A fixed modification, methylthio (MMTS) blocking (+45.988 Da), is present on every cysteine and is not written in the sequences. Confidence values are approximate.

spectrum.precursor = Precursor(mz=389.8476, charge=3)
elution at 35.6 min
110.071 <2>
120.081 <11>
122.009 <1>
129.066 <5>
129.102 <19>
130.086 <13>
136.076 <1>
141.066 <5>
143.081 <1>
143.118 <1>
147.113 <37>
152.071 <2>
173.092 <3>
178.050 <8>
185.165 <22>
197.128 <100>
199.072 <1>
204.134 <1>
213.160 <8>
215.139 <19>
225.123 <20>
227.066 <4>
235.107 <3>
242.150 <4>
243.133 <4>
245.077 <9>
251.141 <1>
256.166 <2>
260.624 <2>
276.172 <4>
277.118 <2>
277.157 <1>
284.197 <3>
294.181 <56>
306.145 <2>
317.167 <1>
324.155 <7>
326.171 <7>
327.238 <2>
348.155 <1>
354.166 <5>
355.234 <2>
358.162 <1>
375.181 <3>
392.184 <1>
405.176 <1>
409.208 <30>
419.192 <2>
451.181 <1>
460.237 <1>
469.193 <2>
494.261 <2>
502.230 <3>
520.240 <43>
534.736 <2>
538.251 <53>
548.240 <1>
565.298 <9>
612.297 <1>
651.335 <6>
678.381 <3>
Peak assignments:
- 147.113: y1 +K
- 204.134: y2 +G
- 612.297: y6
- 375.181: y7++ +H
- 460.237: y9++ +GL
- 534.736: y10++ +C
- 129.102: y1-H2O
- 130.086: y1-NH3
- 538.251: y5-NH3
- 110.071: immonium H
- 136.076: immonium Y
Sequence: VCGLHGTSYGK (confidence 0.70); or EDPSSNKDFK at M+1 (confidence 0.05)
The evidence is split between these peptides.

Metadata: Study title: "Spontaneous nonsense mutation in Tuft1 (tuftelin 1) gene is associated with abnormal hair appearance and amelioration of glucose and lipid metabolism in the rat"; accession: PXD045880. Derived from Rattus norvegicus. For digestion, trypsin was used. Which instrument and fragmentation? Orbitrap Exploris 480 and HCD.